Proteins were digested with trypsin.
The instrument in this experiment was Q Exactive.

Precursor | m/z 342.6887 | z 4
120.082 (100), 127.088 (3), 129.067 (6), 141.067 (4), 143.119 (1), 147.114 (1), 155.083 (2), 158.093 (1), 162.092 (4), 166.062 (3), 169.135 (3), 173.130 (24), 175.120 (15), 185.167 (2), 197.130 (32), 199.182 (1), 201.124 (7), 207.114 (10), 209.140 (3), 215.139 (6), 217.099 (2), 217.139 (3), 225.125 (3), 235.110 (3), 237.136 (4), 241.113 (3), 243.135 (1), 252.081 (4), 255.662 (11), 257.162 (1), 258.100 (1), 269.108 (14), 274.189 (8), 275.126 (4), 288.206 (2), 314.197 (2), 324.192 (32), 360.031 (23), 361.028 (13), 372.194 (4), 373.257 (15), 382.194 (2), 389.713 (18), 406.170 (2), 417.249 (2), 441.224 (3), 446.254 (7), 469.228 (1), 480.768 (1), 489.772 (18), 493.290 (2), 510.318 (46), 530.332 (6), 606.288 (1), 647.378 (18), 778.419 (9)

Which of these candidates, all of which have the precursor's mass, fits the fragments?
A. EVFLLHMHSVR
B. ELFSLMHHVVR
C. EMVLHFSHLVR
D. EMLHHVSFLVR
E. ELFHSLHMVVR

Choice B (ELFSLMHHVVR).

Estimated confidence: 99%
Matched peaks: 120.082 Imm-F; 510.318 y4; 324.192 y5^2; 173.130 internal SL-CO; 389.713 y6^2; 647.378 y5; 489.772 y8^2; 175.120 y1; 373.257 y3; 269.108 internal MH; 255.662 y4^2; 207.114 internal FS-CO; 778.419 y6; 274.189 y2; 201.124 internal SL; 446.254 y7^2; 215.139 a2; 372.194 b3-H2O; 275.126 internal HH; 237.136 internal HV; 235.110 internal FS; 241.113 internal MH-CO; 209.140 internal HV-CO; 225.125 b2-H2O; 382.194 internal LMH; 406.170 internal MHH; 217.099 internal FS-H2O; 493.290 y4-NH3; 469.228 internal SLMH; 243.135 b2; 257.162 y2-NH3; 480.768 y8-H2O^2; 158.093 y1-NH3